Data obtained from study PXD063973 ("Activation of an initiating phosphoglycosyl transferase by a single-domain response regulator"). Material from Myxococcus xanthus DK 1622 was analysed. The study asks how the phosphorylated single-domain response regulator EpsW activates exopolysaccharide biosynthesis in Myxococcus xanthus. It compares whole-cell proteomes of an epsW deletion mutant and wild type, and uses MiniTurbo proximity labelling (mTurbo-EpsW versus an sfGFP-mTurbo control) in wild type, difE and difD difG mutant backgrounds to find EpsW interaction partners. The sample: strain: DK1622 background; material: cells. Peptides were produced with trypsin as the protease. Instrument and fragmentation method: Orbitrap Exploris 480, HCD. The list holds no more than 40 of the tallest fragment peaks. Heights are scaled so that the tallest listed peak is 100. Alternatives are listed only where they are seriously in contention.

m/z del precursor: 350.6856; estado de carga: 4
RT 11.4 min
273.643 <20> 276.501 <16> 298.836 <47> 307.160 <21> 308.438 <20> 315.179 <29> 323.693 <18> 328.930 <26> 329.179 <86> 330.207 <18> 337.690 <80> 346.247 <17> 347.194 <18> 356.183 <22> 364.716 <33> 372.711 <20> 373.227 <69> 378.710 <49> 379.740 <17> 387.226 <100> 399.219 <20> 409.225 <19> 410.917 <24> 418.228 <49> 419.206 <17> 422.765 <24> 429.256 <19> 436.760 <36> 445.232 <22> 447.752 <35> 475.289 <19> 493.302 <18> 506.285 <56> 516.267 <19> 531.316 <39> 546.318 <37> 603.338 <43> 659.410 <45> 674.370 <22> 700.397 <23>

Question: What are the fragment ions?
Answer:
mz,ion
409.225,y3 +HRP
506.285,y4 +P
603.338,y5 +P
700.397,y6 +P
399.219,y7(2+) +P
447.752,y8(2+) +P
298.836,y8(3+)
328.930,y12(4+)

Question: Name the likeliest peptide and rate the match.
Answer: SPSPHPPPPPHRP (99%)